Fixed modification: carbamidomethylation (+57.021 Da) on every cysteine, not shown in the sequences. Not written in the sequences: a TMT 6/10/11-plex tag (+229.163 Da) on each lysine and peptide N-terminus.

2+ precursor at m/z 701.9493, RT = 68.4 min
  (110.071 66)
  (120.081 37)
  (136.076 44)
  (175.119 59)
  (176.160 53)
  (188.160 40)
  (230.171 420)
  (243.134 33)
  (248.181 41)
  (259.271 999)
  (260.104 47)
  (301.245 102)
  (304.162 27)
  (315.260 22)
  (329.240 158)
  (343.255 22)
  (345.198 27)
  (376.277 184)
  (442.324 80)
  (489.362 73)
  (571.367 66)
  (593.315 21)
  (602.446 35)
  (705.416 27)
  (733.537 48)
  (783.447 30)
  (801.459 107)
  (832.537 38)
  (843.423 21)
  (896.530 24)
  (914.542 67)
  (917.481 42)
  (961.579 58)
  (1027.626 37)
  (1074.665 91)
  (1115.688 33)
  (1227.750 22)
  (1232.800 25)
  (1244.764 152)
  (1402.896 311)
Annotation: 230.171 (intact tag), 1402.896 (precursor), 376.277 (y1), 329.240 (b1), 801.459 (b5), 301.245 (a1), 1074.665 (y7), 442.324 (b2), 489.362 (y2), 914.542 (b6), 571.367 (b3), 961.579 (y6), 832.537 (y5), 1027.626 (b7), 602.446 (y3), 783.447 (b5-H2O), 896.530 (b6-H2O)
Ranking:
* VIEETLLK (high, 99%)
Modifications: only the fixed ones
Molecular formula: C59[13C]8H117N11[15N]2O18
Calculated mass: 1401.8849 Da
Bonds covered: 6 of 7
From protein: ATP-dependent DNA helicase PcrA (pcrA, O34580)
Residues: 366-373
Taxon: Bacillus subtilis
Precursor neutral mass: 1401.884 Da

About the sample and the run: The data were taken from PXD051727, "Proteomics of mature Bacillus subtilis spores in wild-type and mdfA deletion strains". Sampled organism(s): Bacillus subtilis PY79. The study asks how metabolic differentiation during sporulation, which depends on the mdfA (yjbA) gene, affects the proteome of mature Bacillus subtilis spores. Wild-type and mdfA deletion spores were labelled with two TMT10plex tags (129C and 130N), combined, and split into eight high-pH reversed-phase fractions. Conditions of this sample: strain: PY79; material: mature spores; extract: high pH reversed-phase peptide fraction; fraction: 4. Peptides were generated by digestion with trypsin. Acquisition instrument: Orbitrap Fusion.